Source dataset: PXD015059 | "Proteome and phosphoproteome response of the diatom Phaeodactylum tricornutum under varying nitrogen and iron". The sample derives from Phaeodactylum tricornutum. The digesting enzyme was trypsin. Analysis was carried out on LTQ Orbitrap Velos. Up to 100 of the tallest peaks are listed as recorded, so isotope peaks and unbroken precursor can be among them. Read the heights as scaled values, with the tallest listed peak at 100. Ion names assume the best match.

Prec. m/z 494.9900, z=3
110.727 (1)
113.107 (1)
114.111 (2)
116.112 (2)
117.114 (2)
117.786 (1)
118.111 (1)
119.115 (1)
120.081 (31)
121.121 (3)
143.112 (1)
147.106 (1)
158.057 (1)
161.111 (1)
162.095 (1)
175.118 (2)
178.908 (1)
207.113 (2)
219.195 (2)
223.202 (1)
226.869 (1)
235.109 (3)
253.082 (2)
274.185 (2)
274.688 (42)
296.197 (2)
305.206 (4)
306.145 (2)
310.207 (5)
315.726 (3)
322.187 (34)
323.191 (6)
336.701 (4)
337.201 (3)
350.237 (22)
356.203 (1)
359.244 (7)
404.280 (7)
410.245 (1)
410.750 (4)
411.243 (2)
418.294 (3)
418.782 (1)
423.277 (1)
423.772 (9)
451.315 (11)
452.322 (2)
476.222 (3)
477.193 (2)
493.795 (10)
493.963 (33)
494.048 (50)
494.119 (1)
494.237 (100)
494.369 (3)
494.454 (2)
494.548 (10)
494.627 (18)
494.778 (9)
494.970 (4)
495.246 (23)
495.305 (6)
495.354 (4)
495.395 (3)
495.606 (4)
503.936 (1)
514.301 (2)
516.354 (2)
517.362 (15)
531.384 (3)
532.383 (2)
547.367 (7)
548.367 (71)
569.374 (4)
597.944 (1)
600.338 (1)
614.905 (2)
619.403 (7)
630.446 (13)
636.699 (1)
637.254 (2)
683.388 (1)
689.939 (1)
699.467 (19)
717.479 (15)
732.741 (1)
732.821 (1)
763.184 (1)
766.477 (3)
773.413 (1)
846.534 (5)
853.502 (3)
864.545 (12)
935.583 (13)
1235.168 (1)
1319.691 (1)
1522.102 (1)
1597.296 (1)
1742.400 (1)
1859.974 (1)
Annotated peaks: 451.315 -> y1 +K[iTRAQ8plex], 548.367 -> y2 +P, 274.688 -> y2 2+, 619.403 -> y3 +A, 310.207 -> y3 2+, 766.477 -> y4 +F, 853.502 -> y5 +S, 404.280 -> b1 +[iTRAQ8plex]-V, 517.362 -> b2 +L, 630.446 -> b3 +I, 717.479 -> b4 +S, 864.545 -> b5 +F, 935.583 -> b6 +A, 699.467 -> b4-H2O, 846.534 -> b5-H2O, 306.145 -> internal-SFA, 113.107 -> reporter, 114.111 -> reporter, 116.112 -> reporter, 117.114 -> reporter, 118.111 -> reporter, 119.115 -> reporter, 121.121 -> reporter, 452.322 -> y1 iso1
Candidates:
- [iTRAQ8plex]-VLISFAPK[iTRAQ8plex] - 0.99
Calculated mass: 1481.9431 Da
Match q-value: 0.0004
Protein's organism: Phaeodactylum tricornutum
Stretches of unproven order: none